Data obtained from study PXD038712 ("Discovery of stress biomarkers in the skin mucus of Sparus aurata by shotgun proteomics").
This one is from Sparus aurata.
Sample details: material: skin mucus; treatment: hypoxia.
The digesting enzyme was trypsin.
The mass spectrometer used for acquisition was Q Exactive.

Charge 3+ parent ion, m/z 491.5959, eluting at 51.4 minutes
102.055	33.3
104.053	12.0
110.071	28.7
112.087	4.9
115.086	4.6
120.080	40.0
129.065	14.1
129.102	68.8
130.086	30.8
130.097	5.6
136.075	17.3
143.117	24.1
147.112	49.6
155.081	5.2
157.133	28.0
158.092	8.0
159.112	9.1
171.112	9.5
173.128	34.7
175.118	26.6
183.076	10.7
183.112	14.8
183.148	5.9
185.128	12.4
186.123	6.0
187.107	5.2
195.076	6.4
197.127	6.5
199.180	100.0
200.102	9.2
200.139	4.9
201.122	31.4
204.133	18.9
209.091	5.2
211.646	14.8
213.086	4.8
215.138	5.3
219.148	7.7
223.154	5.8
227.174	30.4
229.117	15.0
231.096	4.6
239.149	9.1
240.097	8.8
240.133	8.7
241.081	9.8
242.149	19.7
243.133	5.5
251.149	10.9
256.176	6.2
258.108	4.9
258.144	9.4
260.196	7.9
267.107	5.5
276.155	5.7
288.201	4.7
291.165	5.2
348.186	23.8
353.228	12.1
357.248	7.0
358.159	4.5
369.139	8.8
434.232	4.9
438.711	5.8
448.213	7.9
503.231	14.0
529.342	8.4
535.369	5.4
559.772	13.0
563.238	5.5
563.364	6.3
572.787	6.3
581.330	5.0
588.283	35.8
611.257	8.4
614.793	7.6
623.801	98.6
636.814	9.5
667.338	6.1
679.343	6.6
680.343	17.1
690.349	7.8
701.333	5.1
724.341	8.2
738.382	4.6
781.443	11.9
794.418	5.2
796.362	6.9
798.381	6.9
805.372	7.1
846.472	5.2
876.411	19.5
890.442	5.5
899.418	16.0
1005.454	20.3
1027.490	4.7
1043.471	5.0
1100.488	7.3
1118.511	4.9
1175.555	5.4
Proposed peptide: LLAGLEADRADGSGK
Posterior probability: 0.99
Modifications: none; Theoretical neutral mass: 1471.7631 Da; Error: +1.9 ppm; Intensity explained: 47%; Cleavages seen: 12 of 14; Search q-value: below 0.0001; Source protein: selenide, water dikinase (SEPHS2, A0A671TV49); Location: 50-64; Organism: Sparus aurata; Neutral mass: 1471.766 Da; Stretches of unproven order: R9-D11
Peak assignments: 147.112 [y1]; 204.133 [y2]; 291.165 [y3]; 348.186 [y4]; 690.349 [y7]; 805.372 [y8]; 876.411 [y9]; 438.711 [y9^2]; 1005.454 [y10]; 503.231 [y10^2]; 559.772 [y11^2]; 1175.555 [y12]; 588.283 [y12^2]; 623.801 [y13^2]; 680.343 [y14^2]; 227.174 [b2]; 129.102 [y1-18]; 130.086 [y1-17]; 186.123 [y2-18]; 187.107 [y2-17]; 614.793 [y13-18^2]; 199.180 [a2]; 242.149 [internal LAG]; 102.055 [immonium E]; 112.087 [immonium R-17]